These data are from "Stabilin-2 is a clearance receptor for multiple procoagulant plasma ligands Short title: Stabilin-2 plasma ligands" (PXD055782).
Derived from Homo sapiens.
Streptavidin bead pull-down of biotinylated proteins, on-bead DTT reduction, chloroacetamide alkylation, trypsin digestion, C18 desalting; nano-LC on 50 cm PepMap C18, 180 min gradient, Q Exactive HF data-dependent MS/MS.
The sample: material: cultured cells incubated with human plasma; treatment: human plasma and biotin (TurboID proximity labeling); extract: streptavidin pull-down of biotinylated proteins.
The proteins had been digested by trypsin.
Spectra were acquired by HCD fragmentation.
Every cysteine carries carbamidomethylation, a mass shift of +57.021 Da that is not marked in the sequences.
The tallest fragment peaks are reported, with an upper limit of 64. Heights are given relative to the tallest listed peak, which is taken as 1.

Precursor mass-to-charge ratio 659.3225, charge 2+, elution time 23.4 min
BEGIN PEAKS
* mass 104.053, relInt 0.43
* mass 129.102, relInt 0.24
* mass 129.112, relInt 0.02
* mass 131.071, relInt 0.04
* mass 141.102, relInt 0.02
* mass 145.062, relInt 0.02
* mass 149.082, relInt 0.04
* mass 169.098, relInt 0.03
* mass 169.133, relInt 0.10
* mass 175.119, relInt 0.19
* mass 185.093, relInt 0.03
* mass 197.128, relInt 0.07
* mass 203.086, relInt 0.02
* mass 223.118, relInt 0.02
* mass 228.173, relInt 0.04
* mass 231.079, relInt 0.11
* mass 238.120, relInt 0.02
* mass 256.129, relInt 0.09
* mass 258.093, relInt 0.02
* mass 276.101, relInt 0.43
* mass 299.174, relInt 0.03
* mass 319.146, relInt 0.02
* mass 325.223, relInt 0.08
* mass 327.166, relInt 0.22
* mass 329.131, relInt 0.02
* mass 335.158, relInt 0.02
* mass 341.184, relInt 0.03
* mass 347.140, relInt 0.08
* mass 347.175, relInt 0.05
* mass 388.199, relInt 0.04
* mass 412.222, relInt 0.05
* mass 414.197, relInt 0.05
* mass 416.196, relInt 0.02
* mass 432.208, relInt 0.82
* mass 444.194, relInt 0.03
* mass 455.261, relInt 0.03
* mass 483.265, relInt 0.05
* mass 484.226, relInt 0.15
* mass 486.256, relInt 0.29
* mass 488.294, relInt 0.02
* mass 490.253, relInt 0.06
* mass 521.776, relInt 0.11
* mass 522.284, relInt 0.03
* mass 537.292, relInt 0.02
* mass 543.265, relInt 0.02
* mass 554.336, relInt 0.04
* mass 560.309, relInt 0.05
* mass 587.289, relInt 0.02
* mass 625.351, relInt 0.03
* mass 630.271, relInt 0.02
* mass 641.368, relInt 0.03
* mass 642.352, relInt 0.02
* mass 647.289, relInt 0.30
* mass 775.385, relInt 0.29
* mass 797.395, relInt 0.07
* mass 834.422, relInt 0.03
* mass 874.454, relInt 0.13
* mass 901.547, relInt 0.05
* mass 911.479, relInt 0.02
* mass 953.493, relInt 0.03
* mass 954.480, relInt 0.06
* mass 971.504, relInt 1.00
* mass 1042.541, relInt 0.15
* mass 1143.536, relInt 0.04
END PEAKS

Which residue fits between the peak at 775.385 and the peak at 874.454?
Gap of 99.069 observed, consistent with residue mass 99.068 for valine (V).

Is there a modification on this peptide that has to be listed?
The answer is no.

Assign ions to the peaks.
175.12 = y1, 484.23 = y4, 647.29 = y5, 775.39 = y6, 388.20 = y6++, 874.45 = y7, 971.50 = y8, 486.26 = y8++, 1042.54 = y9, 521.78 = y9++, 587.29 = y10++, 145.06 = b2, 276.10 = b3, 347.14 = b4, 444.19 = b5, 543.27 = b6, 834.42 = b8, 1143.54 = b11, 630.27 = y5-NH3, 953.49 = y8-H2O, 954.48 = y8-NH3, 258.09 = b3-H2O, 329.13 = b4-H2O, 319.15 = a4, 416.20 = a5, 141.10 = int AP-CO, 169.10 = int AP, 169.13 = int PV-CO, 197.13 = int PV, 203.09 = int MA, 228.17 = int VK, 325.22 = int PVK, 104.05 = M immonium, 129.11 = R immonium

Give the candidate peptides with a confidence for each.
SGMAPVKYHGDR
Assignment confidence: 99%

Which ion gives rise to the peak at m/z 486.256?
The peak at m/z 486.256 comes from y8++, that is, the last 8 residues (PVKYHGDR), charge 2+.

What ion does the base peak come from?
What appears at m/z 971.504 is y8, namely the last 8 residues (PVKYHGDR), charge 1+.

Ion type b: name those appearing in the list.
b2, b3, b4, b5, b6, b8 and b11.

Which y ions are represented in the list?
y1, y4, y5, y6, y7, y8, y9 and y10.